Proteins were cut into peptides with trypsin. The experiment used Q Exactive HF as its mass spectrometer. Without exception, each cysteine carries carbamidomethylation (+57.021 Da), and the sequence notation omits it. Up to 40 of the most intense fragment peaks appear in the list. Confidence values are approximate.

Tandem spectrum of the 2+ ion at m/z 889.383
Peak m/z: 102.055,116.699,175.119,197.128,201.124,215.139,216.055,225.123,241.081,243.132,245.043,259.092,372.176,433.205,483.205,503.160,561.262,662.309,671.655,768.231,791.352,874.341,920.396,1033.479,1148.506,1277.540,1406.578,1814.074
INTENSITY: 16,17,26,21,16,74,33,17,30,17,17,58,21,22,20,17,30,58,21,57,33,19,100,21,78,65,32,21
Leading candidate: ELEEEDLEETGAEER
How sure: 0.99
Modifications: none
Theoretical neutral mass: 1776.7537 Da
Share of listed intensity explained: 77%
Bond coverage: 11 of 14
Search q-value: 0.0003
Organism: Stylophora pistillata
Peak identities:
a1	102.055
y1	175.119
a2	215.139
b2-H2O	225.123
int EE-H2O	241.081
b2	243.132
int EE	259.092
b3	372.176
y3	433.205
b4-H2O	483.205
int EEED	503.160
y5	561.262
y6	662.309
y7	791.352
y8	920.396
y9	1033.479
y10	1148.506
y11	1277.540
y12	1406.578